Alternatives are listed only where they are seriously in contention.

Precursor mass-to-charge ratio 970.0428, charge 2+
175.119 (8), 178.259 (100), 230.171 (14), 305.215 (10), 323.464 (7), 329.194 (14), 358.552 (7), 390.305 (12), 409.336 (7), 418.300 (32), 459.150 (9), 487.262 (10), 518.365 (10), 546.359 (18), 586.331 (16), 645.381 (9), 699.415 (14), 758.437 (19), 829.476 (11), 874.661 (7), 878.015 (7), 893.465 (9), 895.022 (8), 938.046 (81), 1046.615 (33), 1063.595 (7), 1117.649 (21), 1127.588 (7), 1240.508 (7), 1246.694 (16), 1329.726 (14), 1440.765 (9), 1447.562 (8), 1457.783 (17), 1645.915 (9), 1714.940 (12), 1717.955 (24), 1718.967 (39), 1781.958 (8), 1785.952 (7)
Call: [TMTpro]-LQM[Oxidation]EAPHIIVGTPGR 99%
Modified residues: a TMTpro tag on the N-terminus and oxidation on M3
Elemental formula: C79[13C]7H144N22[15N]2O24S
Precursor error: +1.5 ppm
Bond coverage: 11 of 14
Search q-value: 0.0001
Protein's organism: Mus musculus
Residues whose order the peaks leave open: P6-H7, G11-T12, P13-G14
What each peak is:
  175.119 y(1)
  305.215 cleaved tag
  329.194 y(3)
  390.305 a(1)
  418.300 b(1)
  487.262 y(5)
  518.365 a(2)
  546.359 b(2)
  586.331 y(6)
  699.415 y(7)
  758.437 b(4)-CH4SO
  829.476 b(5)-CH4SO
  938.046 prec-CH4SO++
  1046.615 y(10)
  1063.595 b(7)-CH4SO
  1117.649 y(11)
  1127.588 b(7)
  1246.694 y(12)
  1329.726 y(13)-CH4SO
  1457.783 y(14)-CH4SO

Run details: The sample was sourced from Mus musculus. The sample: material: heart. Digestion enzyme: trypsin. Which instrument and fragmentation? Orbitrap Fusion Lumos and HCD.